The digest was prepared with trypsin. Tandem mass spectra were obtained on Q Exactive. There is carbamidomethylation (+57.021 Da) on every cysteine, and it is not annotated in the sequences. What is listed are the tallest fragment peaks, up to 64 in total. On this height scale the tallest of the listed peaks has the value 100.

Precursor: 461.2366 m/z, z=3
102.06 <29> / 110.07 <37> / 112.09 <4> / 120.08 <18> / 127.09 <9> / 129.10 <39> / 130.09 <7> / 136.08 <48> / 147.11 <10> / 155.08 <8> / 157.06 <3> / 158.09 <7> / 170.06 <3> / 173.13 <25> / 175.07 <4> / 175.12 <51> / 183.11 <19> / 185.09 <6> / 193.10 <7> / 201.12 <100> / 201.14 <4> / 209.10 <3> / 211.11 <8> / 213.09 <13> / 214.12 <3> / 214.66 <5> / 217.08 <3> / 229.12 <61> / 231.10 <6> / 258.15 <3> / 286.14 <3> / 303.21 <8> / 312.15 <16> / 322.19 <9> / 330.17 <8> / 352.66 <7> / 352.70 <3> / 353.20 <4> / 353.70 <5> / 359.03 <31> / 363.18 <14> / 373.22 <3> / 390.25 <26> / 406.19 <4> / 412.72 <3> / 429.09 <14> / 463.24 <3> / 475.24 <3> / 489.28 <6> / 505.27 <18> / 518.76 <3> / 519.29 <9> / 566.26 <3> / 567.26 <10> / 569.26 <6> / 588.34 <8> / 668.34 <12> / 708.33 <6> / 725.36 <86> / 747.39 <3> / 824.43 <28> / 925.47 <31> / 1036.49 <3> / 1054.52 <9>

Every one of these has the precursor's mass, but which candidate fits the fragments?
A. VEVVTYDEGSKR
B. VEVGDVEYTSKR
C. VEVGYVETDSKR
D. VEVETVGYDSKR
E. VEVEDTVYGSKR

D fits best.

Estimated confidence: secure
Fragment ions:
y1	175.12
y2	303.21
y3	390.25
y4	505.27
y5	668.34
y6	725.36
y6^2	363.18
y7	824.43
y7^2	412.72
y8	925.47
y8^2	463.24
y9	1054.52
b2	229.12
y1-17	158.09
y3-17	373.22
y6-17	708.33
y9-18^2	518.76
b2-18	211.11
a2	201.12
int ET-18	213.09
int ET	231.10
int TVG	258.15
int VET-18	312.15
int VET	330.17
Imm-E	102.06
Imm-R-17	112.09
Imm-Y	136.08